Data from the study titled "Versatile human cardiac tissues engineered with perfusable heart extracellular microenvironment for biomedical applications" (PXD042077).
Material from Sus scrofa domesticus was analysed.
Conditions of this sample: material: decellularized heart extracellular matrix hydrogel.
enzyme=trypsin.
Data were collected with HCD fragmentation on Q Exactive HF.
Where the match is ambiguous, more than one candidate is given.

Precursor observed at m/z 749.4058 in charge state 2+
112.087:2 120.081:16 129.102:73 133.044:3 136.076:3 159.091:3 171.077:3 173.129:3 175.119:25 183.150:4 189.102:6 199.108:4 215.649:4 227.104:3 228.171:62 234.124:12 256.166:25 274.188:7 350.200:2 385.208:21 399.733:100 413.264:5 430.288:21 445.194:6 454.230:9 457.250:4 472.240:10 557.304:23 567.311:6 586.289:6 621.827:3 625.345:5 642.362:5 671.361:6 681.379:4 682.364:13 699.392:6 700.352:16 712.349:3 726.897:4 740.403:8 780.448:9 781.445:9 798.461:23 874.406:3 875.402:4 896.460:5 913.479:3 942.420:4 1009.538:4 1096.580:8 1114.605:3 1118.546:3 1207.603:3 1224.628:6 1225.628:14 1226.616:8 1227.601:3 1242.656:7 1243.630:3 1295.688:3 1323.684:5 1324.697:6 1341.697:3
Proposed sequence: [Carbamidomethyl]-VVESLDVGPDRVR
Confidence: high, 90%
Modified residues: carbamidomethylation on the N-terminus
Formula: C63H108N20O22
Monoisotopic mass: 1496.7947 Da
Precursor error: +1.6 ppm
Backbone bonds with an ion: 11 of 12
Observed mass: 1496.797 Da
Peak annotations: immonium R-NH3 112.09, a1 129.10, y1 175.12, a2 228.17, b2 256.17, y2 274.19, y6 2+ 350.20, b3 385.21, y7 2+ 399.73, y3-NH3 413.26, y3 430.29, ESLD internal 445.19, b4-H2O 454.23, y8 2+ 457.25, b4 472.24, y10 2+ 557.30, b5-H2O 567.31, y11 2+ 621.83, y5-NH3 625.35, y5 642.36, y12 2+ 671.36, y6-H2O 681.38, y6-NH3 682.36, y6 699.39, b6 700.35, prec-H2O 2+ 740.40, y7-H2O 780.45, y7-NH3 781.45, y7 798.46, y8-NH3 896.46, y8 913.48, y9-NH3 1009.54, y10-NH3 1096.58, b11-NH3 1207.60, b11 1224.63, y11-NH3 1225.63, y11 1242.66, a12 1295.69, b12 1323.68, y12-NH3 1324.70, y12 1341.70